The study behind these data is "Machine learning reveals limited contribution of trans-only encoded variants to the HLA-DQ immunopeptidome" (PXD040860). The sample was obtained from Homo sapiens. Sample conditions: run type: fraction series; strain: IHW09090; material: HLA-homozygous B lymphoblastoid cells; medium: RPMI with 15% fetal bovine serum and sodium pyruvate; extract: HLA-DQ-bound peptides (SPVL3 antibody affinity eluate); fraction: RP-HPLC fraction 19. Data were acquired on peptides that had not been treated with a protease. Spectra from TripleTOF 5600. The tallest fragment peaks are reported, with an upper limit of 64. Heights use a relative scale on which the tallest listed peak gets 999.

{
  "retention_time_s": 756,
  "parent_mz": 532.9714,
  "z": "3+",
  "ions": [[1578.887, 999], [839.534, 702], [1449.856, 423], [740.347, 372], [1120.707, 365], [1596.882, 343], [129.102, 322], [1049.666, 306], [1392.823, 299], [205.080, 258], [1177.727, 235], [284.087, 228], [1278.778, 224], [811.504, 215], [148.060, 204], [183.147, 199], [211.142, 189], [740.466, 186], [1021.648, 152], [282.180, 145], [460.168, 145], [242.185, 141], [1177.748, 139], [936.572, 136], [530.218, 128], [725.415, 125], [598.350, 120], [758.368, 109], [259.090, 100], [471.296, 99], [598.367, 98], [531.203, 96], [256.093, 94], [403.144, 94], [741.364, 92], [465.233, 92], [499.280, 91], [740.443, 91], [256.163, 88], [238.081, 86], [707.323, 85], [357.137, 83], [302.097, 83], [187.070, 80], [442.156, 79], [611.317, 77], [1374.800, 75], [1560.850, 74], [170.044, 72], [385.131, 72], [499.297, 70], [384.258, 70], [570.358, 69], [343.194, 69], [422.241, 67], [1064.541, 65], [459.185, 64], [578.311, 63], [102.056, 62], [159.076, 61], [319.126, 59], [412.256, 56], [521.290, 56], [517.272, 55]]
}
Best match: IKVDKGVVPLAGTNGE
Confidence in the match: almost certain
Alternative assignments: n/a
Intensity explained: 57%; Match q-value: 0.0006; Precursor neutral mass: 1595.892 Da
Peak identities:
839.534 b8
1449.856 b15
740.347 y8-18
1120.707 b11
1049.666 b10
1392.823 b14
205.080 y2
1177.727 b12
1278.778 b13
148.060 y1
183.147 int(PL-28)
211.142 int(PL)
740.466 b7
282.180 int(PLA)
460.168 y5-17
242.185 b2
936.572 b9
530.218 y6-18
725.415 b15^2
758.368 y8
531.203 y6-17
403.144 y4-17
256.163 int(GVV)
302.097 y3-17
187.070 y2-18
1374.800 b14-18
384.258 int(KGVV)
343.194 int(KVD)
459.185 y5-18
102.056 immonium E
159.076 int(GT)
319.126 y3